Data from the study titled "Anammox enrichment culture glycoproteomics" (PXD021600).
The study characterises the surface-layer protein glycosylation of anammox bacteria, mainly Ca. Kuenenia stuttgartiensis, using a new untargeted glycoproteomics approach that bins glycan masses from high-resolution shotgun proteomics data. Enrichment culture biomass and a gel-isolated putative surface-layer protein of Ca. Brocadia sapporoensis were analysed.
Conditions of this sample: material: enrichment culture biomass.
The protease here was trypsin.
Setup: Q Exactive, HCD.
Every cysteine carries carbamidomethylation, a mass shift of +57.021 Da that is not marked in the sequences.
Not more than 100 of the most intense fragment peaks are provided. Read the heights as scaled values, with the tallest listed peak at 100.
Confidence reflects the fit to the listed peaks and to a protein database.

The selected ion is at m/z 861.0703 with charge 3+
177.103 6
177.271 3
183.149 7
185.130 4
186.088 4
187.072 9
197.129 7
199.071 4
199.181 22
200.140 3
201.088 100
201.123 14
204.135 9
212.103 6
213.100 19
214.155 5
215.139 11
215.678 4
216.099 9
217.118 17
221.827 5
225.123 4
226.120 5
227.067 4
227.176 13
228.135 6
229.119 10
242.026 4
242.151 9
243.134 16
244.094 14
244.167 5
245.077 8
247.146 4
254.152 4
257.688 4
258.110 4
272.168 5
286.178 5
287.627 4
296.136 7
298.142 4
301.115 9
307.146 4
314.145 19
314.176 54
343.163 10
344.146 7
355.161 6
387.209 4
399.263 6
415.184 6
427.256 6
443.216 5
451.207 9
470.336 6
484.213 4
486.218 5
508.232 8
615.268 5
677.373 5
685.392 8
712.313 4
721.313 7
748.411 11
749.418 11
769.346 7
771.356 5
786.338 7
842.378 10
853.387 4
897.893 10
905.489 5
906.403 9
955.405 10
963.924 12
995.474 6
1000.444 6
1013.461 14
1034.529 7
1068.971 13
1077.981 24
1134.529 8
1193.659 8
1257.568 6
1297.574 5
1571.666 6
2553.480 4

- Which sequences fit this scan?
  - AELIEVDQLEESNRGEGGFGHTGH [0.99]

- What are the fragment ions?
  y2	213.100
y3	314.145
y4	451.207
y5	508.232
y7	712.313
y8	769.346
y10	955.405
y14++	721.313
y16++	842.378
y17++	906.403
y18++	963.924
y19++	1013.461
y20++	1077.981
b2	201.088
b3	314.176
b4	427.256
b21++	1134.529
y3-H2O	296.136
y17-NH3++	897.893
y20-H2O++	1068.971
a3	286.178
a4	399.263
internal GE	187.072
internal LI-CO	199.181
internal EV-CO	201.123
internal QL-CO	214.155
internal EL-CO	215.139
internal DQ-CO	216.099
internal EL-H2O	225.123
internal LI	227.176
internal EV	229.119
internal QL	242.151
internal EL	243.134
internal DQ	244.094
internal GEGG	301.115
internal VDQ	343.163
internal EVD	344.146
internal DQLE	486.218

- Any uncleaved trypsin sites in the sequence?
  The peptide has 1, after R14.

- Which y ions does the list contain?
  y2, y3, y4, y5, y7, y8, y10, y14, y16, y17, y18, y19 and y20.